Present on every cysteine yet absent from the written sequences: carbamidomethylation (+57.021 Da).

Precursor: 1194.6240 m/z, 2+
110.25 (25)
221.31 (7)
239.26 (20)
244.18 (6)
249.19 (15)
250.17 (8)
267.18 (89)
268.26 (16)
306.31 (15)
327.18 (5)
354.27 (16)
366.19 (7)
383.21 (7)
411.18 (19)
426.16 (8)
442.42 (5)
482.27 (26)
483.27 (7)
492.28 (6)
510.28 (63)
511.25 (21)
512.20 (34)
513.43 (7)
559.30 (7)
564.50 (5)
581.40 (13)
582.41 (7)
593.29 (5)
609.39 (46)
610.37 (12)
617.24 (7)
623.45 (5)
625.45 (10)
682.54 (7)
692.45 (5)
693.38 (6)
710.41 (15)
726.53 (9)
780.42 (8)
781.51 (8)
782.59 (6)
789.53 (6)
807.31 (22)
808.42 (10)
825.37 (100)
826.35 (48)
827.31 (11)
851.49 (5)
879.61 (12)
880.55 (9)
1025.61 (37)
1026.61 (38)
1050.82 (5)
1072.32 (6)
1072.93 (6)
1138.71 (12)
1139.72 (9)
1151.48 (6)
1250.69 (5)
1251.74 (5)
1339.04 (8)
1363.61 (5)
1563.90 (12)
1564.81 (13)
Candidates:
- HESGVVTDPQTVLPTTTLHEVK, almost certain
Molecular formula: C104H170N28O36
Precursor error: +0.1 ppm
Backbone bonds with an ion: 14 of 21
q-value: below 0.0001
Neutral mass: 2387.233 Da
Marked peaks: a2 (239.26), b2-H2O (249.19), b2 (267.18), b3 (354.27), a4 (383.21), b4 (411.18), a5 (482.27), b5-H2O (492.28), b5 (510.28), b5+i (511.25), y4 (512.20), a6 (581.40), b6 (609.39), b6+i (610.37), y5 (625.45), b7-H2O (692.45), b7-NH3 (693.38), b7 (710.41), y6 (726.53), b15²⁺ (781.51), b8-H2O (807.31), b8-H2O+i (808.42), b8 (825.37), b8+i (826.35), y9 (1025.61), y10 (1138.71), y10+i (1139.72), b11 (1151.48), b12 (1250.69), b12+i (1251.74), b13 (1363.61), y14 (1563.90), y14+i (1564.81)

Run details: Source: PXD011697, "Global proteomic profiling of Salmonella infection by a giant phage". Sample details: organism: Salmonella enterica serovar Typhimurium; material: cells; medium: M9CA medium with glucose. Proteolysis: trypsin. The measurements were made on Orbitrap Fusion Lumos. Fragment masses are of low resolution, good to about 0.5 m/z.